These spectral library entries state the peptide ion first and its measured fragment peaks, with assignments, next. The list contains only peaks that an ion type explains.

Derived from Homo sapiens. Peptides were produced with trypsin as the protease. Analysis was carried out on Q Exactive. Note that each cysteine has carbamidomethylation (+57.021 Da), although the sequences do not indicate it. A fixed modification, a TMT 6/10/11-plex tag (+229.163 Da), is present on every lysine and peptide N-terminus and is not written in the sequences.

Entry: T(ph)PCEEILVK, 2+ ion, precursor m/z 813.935
<peaks>
[230.170,100.0] tag ion
[376.275,83.7] y_1
[387.132,8.5] internal PCE
[411.183,20.9] b_1
[475.343,30.3] y_2
[516.175,17.1] internal PCEE
[588.427,32.3] y_3
[629.260,6.6] internal PCEEI
[701.510,13.5] y_4
[742.343,6.6] internal PCEEIL
[764.944,13.2] parent-H3PO4²⁺
[830.552,11.3] y_5
[1119.628,6.7] y_7
[1216.677,21.4] y_8
</peaks>
Confidence: 99%

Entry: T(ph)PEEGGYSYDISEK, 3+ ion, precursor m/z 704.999
<peaks>
[136.075,100.0] immonium Y
[201.123,9.1] internal IS
[223.107,22.9] internal YS-CO
[230.170,48.9] tag ion
[233.091,6.4] internal YS-H2O
[251.102,10.0] internal YS
[279.096,7.8] internal YD
[366.129,6.3] internal SYD
[376.275,49.0] y_1
[411.183,27.4] b_1
[505.317,23.3] y_2
[539.302,4.9] b_3-H3PO4
[592.349,79.5] y_3
[637.280,7.8] b_3
[668.345,5.2] b_4-H3PO4
[766.319,8.6] b_4
[782.385,14.7] b_6-H3PO4
[820.459,15.3] y_5
[823.344,4.5] b_5
[880.361,19.4] b_6
[1015.434,4.7] a_7
[1043.428,5.0] b_7
[1112.446,8.8] b_8-H2O
</peaks>
Confidence: 99%

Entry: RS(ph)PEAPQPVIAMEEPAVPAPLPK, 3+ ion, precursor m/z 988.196
<peaks>
[141.102,11.4] internal AP-CO
[169.097,18.4] internal AP
[169.133,7.6] internal PV-CO
[197.128,4.8] internal PV
[226.118,8.8] internal PQ
[230.170,22.6] tag ion
[266.149,6.5] internal PAP
[310.212,4.2] internal PVI
[376.276,9.0] y_1
[455.292,17.8] b_2-H3PO4
[473.328,100.0] y_2
[538.259,14.7] b_7²⁺
[586.414,4.3] y_3
[586.787,4.3] b_8²⁺
[587.332,7.2] b_9-H3PO4²⁺
[622.325,7.7] a_3
[636.321,20.1] b_9²⁺
[643.873,4.3] b_10-H3PO4²⁺
[683.465,32.9] y_4
[692.862,6.0] b_10²⁺
[728.381,8.6] b_11²⁺
[754.502,6.9] y_5
[779.365,5.3] b_4
[850.402,8.4] b_5
[851.553,26.1] y_6
[977.533,7.0] b_7-H3PO4
[1075.514,5.5] b_7
</peaks>
Confidence: 99%